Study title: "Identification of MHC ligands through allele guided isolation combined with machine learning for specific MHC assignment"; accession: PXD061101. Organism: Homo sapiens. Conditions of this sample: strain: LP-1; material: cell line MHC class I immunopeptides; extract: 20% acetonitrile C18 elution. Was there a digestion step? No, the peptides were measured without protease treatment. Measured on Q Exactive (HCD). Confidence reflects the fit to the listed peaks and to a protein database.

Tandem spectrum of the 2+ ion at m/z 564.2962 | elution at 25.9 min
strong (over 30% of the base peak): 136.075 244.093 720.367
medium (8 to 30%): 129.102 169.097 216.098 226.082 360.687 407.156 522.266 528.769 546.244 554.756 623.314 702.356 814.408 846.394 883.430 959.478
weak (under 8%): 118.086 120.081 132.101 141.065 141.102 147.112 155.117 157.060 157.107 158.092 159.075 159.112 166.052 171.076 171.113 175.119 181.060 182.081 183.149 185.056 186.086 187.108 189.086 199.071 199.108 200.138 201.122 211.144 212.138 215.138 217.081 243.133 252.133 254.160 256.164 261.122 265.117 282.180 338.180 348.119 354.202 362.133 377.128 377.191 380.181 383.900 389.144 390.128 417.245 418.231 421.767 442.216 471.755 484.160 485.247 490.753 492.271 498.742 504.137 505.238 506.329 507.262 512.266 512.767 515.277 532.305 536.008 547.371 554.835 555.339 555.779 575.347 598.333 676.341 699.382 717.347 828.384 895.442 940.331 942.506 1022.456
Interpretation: NAKDTIFYR
Reliability: 90%
PTMs: none
Calculated mass: 1126.5771 Da
Mass error: +0.7 ppm
Share of listed intensity explained: 15%
Cleavages seen: 7 of 8
Precursor neutral mass: 1126.578 Da
Residues the ladder does not order: N1-A2
Fragment matches: 136.08 = imm Y, 814.41 = y6, 699.38 = y5, 942.51 = y7, 471.76 = y7++, 158.09 = a2, 120.08 = imm F, 175.12 = y1, 485.25 = y3, 555.78 = p-NH3++, 598.33 = y4, 186.09 = b2, 338.18 = y2, 157.11 = y1-H2O